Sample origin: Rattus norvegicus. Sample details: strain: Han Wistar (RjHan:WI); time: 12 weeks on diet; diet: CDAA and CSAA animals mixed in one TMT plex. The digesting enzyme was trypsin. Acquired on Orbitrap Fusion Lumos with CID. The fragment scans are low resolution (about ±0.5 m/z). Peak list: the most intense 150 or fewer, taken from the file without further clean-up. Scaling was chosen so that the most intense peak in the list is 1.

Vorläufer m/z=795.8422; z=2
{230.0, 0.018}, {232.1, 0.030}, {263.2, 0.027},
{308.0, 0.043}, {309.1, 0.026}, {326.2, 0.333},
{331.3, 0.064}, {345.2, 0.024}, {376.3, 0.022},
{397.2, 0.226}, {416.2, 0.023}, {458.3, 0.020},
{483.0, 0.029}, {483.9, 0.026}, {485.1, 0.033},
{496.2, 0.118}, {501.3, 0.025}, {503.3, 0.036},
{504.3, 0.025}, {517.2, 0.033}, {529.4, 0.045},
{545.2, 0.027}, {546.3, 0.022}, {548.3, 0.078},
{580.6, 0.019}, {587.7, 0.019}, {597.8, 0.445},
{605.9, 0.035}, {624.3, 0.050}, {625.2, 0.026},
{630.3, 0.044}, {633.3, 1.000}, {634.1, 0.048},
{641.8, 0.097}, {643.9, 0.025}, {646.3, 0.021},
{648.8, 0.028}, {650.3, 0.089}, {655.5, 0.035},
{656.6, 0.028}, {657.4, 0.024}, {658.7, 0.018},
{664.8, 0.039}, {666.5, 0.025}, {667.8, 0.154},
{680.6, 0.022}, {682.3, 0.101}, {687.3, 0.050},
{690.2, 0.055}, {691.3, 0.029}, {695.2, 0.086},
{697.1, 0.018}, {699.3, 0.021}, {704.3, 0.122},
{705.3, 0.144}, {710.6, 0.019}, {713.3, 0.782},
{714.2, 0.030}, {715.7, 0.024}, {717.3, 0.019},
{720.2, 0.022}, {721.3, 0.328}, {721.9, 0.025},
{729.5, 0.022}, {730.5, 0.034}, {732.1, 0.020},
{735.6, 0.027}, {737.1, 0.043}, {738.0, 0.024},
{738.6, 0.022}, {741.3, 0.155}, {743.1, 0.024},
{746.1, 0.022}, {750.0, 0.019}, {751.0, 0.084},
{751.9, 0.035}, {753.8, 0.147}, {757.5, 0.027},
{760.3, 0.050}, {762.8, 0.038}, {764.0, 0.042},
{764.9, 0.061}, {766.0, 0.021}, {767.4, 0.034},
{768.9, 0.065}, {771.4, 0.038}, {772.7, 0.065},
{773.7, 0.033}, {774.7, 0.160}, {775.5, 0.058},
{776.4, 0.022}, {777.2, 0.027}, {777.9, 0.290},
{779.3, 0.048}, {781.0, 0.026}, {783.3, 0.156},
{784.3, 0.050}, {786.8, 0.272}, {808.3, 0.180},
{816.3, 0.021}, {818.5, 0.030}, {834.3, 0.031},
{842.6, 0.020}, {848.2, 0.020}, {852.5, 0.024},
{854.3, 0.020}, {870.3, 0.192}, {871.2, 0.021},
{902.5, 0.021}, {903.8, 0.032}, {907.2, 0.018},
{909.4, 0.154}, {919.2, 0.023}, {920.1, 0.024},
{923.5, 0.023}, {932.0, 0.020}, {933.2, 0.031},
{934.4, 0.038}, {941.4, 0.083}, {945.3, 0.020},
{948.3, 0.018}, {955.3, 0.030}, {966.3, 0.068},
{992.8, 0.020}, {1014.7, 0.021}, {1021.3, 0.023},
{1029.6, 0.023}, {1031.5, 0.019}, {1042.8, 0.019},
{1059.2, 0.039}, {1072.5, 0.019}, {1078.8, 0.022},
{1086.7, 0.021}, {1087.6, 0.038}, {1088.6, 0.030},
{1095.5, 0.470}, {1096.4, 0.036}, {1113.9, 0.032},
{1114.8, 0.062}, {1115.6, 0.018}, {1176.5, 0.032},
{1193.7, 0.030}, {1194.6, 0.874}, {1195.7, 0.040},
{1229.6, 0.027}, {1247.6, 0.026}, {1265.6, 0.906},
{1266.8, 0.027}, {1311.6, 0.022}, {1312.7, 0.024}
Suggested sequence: [+229.1629]-C[+57.0215]EMASTGEVAC[+57.0215]F (99%)
PTMs: a TMT 6/10/11-plex tag on the N-terminus, carbamidomethylation on C1 and carbamidomethylation on C11; Monoisotopic mass: 1589.6727 Da; Cleavages seen: 8 of 11; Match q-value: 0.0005; Protein's organism: Rattus norvegicus; Neutral mass: 1589.670 Da; Cleavage: one end was not made by the enzyme; Order taken from the database: C1-M3, C11-F12
Fragment ions:
y2: 326.2
y3: 397.2
y4: 496.2
b2-18: 501.3
b3: 650.3
y6: 682.3
b4-17: 704.3
b4: 721.3
y7: 783.3
y7 13C: 784.3
p-18(2+): 786.8
b5: 808.3
y8: 870.3
y8 13C: 871.2
b6: 909.4
y9-18: 923.5
y9: 941.4
b7: 966.3
b8: 1095.5
b8 13C: 1096.4
b9-18: 1176.5
b9: 1194.6
b9 13C: 1195.7
b10-18: 1247.6
b10: 1265.6
b10 13C: 1266.8